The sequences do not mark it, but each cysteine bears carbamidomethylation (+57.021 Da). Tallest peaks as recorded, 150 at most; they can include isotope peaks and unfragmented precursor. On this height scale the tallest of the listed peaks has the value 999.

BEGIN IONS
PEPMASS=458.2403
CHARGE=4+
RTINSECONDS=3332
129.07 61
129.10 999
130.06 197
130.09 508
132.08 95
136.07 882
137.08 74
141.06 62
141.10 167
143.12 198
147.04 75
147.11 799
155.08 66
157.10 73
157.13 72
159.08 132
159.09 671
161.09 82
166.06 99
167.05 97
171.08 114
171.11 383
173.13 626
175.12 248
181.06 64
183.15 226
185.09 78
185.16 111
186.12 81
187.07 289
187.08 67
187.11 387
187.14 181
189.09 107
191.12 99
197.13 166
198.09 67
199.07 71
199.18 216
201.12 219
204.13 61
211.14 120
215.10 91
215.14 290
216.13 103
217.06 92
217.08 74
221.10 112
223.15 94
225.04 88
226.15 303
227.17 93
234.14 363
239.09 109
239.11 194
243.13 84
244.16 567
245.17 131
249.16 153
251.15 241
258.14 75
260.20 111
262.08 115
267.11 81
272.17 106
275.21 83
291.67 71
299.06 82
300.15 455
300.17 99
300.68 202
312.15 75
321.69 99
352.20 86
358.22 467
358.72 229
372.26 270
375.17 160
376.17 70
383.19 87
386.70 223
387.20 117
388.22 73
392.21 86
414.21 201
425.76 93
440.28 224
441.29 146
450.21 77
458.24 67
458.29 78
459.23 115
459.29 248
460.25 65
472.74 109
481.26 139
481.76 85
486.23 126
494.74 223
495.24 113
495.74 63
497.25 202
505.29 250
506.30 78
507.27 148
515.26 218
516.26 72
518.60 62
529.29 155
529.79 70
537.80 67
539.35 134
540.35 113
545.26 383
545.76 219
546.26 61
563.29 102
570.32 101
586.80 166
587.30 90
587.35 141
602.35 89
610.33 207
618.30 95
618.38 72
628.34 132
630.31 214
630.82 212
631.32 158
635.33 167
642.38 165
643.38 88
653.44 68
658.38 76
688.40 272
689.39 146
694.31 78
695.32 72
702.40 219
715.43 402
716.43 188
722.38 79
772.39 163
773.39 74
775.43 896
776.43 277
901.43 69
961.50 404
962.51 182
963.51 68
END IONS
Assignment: YIHTLLTSEHQSSVSK
Confidence in the match: confident
Monoisotopic mass: 1828.9319 Da; Precursor error: +0.1 ppm; Matched intensity: 27%; Protein: Ecm29 proteasome adaptor and scaffold (ECPAS, A0A671YEI5); Observed mass: 1828.932 Da; Order not shown by the fragments: Y1-I2, S12-V14
Matched peaks: 147.11 y1, 234.14 y2, 507.27 y5, 635.33 y6, 772.39 y7, 386.70 y7(2+), 901.43 y8, 494.74 y9(2+), 545.26 y10(2+), 518.60 y14(3+), 414.21 b3, 515.26 b4, 628.34 b5, 129.10 y1-H2O, 130.09 y1-NH3, 216.13 y2-H2O, 618.30 y6-NH3, 497.25 b4-H2O, 610.33 b5-H2O, 249.16 a2, 458.24 precursor(4+), 352.20 internal IHT, 136.07 imm Y, 137.08 imm Y M+1, 387.20 y7(2+) M+1, 495.24 y9(2+) M+1, 495.74 y9(2+) M+2, 516.26 b4 M+1, 545.76 y10(2+) M+1, 546.26 y10(2+) M+2, 773.39 y7 M+1

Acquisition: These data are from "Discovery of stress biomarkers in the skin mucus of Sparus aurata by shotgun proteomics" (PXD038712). Species: Sparus aurata. Experimental condition: material: skin mucus; treatment: hypoxia. Digestion was done with trypsin. The spectra were recorded on Q Exactive.